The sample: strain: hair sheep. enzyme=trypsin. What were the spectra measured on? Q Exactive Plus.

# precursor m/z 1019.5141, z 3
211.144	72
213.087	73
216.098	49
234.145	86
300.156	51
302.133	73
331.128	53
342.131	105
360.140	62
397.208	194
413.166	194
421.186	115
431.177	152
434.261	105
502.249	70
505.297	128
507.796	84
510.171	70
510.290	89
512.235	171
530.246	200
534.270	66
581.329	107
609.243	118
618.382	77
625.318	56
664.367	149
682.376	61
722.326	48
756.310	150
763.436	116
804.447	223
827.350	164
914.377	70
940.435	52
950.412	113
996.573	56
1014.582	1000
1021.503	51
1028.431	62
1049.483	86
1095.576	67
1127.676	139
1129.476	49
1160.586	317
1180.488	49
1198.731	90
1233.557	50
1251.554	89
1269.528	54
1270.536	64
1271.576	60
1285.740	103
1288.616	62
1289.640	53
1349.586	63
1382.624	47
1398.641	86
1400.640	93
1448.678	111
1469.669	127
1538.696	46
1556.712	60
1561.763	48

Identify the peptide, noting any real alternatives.
ETEAVIPDHC(cam)VFASNTSALPIGEIATVSK
Estimated probability: 99%

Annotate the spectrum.
y_2 (234.145), y_4 (434.261), y_5 (505.297), y_6 (618.382), y_8 (804.447), y_10 (1014.582), y_10(2+) (507.796), y_11 (1127.676), y_13 (1285.740), b_3 (360.140), b_4 (431.177), b_5 (530.246), b_11 (1251.554), b_12 (1398.641), b_13 (1469.669), b_14 (1556.712), y_10-18 (996.573), b_2-18 (213.087), b_3-18 (342.131), b_4-18 (413.166), b_5-18 (512.235), b_6-18 (625.318), b_11-18 (1233.557), b_14-18 (1538.696), a_5 (502.249), int(IP) (211.144), int(NT) (216.098), int(EAV) (300.156), int(TEA) (302.133), int(PIGE) (397.208), int(PIGEI) (510.290), int(PIGEIA) (581.329), int(PDHC(cam)V) (609.243), int(PDHC(cam)VF) (756.310)

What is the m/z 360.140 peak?
The ion b_3 accounts for m/z 360.140: the first 3 residues (ETE), charge 1+.

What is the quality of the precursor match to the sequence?
+1.1 ppm, based on a calculated m/z of 1019.5130.

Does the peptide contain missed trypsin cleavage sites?
Zero.

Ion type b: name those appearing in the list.
b3, b4, b5, b11, b12, b13 and b14.